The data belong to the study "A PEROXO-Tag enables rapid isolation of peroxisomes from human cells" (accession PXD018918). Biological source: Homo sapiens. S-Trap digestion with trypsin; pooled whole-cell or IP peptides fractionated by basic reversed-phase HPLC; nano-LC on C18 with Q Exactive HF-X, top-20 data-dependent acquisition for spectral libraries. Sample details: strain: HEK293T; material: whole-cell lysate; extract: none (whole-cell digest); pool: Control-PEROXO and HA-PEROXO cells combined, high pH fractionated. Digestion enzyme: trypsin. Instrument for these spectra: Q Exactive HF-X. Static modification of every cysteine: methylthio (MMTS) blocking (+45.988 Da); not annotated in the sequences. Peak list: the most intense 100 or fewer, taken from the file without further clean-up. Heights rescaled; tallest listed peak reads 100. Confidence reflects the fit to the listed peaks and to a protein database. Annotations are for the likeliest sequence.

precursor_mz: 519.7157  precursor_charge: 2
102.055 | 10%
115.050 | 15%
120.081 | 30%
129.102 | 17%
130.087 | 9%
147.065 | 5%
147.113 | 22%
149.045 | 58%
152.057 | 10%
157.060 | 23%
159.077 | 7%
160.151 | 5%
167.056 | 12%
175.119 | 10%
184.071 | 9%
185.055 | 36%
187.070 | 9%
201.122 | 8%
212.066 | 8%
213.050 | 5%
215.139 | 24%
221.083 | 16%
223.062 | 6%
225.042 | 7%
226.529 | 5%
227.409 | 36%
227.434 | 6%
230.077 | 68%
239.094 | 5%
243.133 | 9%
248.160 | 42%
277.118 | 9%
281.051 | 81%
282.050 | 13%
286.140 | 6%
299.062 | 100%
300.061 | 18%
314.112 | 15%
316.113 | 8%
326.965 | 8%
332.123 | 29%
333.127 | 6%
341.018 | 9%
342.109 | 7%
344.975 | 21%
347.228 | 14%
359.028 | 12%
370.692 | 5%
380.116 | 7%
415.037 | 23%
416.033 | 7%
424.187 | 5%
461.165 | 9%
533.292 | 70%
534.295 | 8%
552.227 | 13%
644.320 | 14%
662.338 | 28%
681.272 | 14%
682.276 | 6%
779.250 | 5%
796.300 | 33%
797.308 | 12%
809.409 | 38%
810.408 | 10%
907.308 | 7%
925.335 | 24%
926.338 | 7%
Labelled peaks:
y1 +R 175.119
y4 +ECV 552.227
y5 +E 681.272
y6 +D 796.300
y7 +E 925.335
b2 +IE 243.133
a2 215.139
imm. E 102.055
y5 isotope 682.276
y6 isotope 797.308
y7 isotope 926.338
Peptide matches:
1. IEDEECVR (0.90)
Modified residues: only the fixed ones
Matched intensity: 13%
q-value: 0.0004
Species: Homo sapiens
Order not fixed by the main ion series: E5-V7